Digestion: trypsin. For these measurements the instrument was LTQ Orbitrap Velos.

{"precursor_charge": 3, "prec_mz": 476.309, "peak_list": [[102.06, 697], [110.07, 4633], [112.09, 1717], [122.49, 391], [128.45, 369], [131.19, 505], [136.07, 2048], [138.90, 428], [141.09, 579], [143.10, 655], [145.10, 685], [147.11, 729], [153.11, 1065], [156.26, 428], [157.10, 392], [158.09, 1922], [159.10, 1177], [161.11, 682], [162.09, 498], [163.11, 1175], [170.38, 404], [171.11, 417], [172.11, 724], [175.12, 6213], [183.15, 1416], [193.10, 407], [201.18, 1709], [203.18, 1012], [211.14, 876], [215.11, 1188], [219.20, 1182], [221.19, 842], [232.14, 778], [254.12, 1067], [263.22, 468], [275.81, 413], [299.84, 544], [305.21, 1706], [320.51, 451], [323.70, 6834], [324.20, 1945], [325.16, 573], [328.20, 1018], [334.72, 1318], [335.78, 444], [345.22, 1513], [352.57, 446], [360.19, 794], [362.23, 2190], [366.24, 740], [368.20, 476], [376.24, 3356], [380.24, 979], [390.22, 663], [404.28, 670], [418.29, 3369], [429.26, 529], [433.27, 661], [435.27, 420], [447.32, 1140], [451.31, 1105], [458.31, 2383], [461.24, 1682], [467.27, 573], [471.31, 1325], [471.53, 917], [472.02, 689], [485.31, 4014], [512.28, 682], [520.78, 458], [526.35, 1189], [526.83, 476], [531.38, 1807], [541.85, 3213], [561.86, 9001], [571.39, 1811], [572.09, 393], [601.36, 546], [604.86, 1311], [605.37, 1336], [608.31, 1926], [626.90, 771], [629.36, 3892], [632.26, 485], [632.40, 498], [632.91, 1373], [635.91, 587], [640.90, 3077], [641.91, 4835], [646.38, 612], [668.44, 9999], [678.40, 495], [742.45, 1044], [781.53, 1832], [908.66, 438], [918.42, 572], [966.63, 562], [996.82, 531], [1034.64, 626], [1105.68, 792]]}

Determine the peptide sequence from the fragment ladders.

The 3+ precursor ion, m/z 476.309, has neutral mass 1425.905 Da.

Take water plus a proton (19.018) as the start and read the y series from the C-terminus:
y1 175.12: +156.10 = R
y2 232.14: +57.02 = G
y3 345.22: +113.08 = L/I
y4 458.31: +113.09 = L/I
y5 571.39: +113.08 = L/I
y6 668.44: +97.05 = P
y7 781.53: +113.09 = L/I
Beyond the last y ion, up to the whole peptide (MH+): 645.38 = a gap that this step does not resolve

In the b series, reading runs from the N-terminus and begins at a proton (1.007):
b1 376.24: +375.23 = A with the terminal +304.21
b2 433.27: +57.03 = G

b 433.27 plus y 781.53 differs from the neutral mass plus two protons by 213.12 = possibly G + R, or N + V

Sequence with mass gaps: [iTRAQ8plex]-AG(213.12 Da)LPLLLGR. Mass does not tell L from I, so L stands for either.

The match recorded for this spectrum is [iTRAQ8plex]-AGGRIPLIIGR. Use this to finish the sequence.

The gap of 213.12 is GR, calculated 213.123.
Whole peptide: calculated 1425.909 Da, measured 1425.905.

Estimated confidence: 0.99
Assignments:
112.09: R-NH3 immonium
158.09: y1-NH3
175.12: y1
215.11: y2-NH3
232.14: y2
323.70: b4^2+
328.20: y3-NH3
334.72: y6^2+
345.22: y3
376.24: b1
380.24: b5^2+
433.27: b2
458.31: y4
485.31: b7^2+
541.85: b8^2+
571.39: y5
626.90: b10^2+
629.36: b4-NH3
668.44: y6
742.45: b5-NH3
781.53: y7
1034.64: y10-NH3